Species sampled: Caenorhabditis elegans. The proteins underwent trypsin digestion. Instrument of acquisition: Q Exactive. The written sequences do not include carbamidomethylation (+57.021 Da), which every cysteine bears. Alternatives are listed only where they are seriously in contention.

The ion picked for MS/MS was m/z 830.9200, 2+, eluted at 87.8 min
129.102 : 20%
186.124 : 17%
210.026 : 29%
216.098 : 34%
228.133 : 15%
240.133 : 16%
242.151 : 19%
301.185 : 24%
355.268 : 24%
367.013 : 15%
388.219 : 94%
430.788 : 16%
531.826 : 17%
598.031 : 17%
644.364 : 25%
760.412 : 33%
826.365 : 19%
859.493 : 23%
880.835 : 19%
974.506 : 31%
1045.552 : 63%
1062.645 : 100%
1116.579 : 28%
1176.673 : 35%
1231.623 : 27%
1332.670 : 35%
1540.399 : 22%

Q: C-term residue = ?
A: Lysine, K.

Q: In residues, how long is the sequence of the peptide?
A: Number of residues: 18.

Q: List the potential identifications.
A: {"SAGLTDAADVTASIGPSK": "99%"}

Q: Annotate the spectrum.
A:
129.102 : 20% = y1-18
186.124 : 17% = unknown
210.026 : 29% = unknown
216.098 : 34% = b3
228.133 : 15% = unknown
240.133 : 16% = unknown
242.151 : 19% = int AGL
301.185 : 24% = unknown
355.268 : 24% = unknown
367.013 : 15% = unknown
388.219 : 94% = y4
430.788 : 16% = unknown
531.826 : 17% = unknown
598.031 : 17% = unknown
644.364 : 25% = unknown
760.412 : 33% = y8
826.365 : 19% = unknown
859.493 : 23% = y9
880.835 : 19% = unknown
974.506 : 31% = y10
1045.552 : 63% = y11
1062.645 : 100% = unknown
1116.579 : 28% = y12
1176.673 : 35% = unknown
1231.623 : 27% = y13
1332.670 : 35% = y14
1540.399 : 22% = unknown

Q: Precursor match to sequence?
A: With a calculated m/z of 830.9230, the error comes to -3.7 ppm.

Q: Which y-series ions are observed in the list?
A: y4, y8, y9, y10, y11, y12, y13 and y14.

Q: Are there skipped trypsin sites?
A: None present.